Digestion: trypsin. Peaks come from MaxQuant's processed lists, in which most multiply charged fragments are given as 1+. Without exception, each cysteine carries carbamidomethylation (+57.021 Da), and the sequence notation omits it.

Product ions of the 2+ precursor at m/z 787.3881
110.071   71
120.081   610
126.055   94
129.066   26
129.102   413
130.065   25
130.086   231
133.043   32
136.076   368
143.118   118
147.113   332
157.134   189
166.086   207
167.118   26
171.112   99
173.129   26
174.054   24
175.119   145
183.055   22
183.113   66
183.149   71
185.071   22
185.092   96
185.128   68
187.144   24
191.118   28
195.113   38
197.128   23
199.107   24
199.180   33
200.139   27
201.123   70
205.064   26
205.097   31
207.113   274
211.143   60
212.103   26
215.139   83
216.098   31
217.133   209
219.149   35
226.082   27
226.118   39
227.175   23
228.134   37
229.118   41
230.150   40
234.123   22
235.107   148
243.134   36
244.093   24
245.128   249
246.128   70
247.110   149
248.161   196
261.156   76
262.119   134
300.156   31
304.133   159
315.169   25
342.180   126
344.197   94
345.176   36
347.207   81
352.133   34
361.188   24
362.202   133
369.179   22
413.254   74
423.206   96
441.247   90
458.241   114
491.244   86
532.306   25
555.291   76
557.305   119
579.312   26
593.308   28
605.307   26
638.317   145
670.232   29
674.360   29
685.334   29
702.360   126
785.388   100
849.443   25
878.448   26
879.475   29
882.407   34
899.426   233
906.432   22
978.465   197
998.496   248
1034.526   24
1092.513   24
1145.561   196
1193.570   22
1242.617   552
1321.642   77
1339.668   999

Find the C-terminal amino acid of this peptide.
Lysine (K).

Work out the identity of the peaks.
Imm-F	120.081
y_1-H2O	129.102
y_1-NH3	130.086
Imm-Y	136.076
y_1	147.113
int PP-CO	167.118
int PP	195.113
a_2	207.113
int NT	216.098
int PF-CO	217.133
int EN-H2O	226.082
y_2-H2O	230.150
int NF-CO	234.123
b_2	235.107
int EN	244.093
int PF	245.128
y_2	248.161
int NF	262.119
int PPF	342.180
y_3-H2O	344.197
y_3-NH3	345.176
int FVN	361.188
y_3	362.202
int PPFV	441.247
int PFVN	458.241
y_4	491.244
int PPFVN	555.291
int PFVNF	605.307
y_5	638.317
int PPFVNF	702.360
y_6	785.388
y_7-NH3	882.407
y_7	899.426
y_8	998.496
y_9	1145.561
y_10	1242.617
y_11-H2O	1321.642
y_11	1339.668

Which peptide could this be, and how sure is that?
AYPPFVNFFENTK, 99%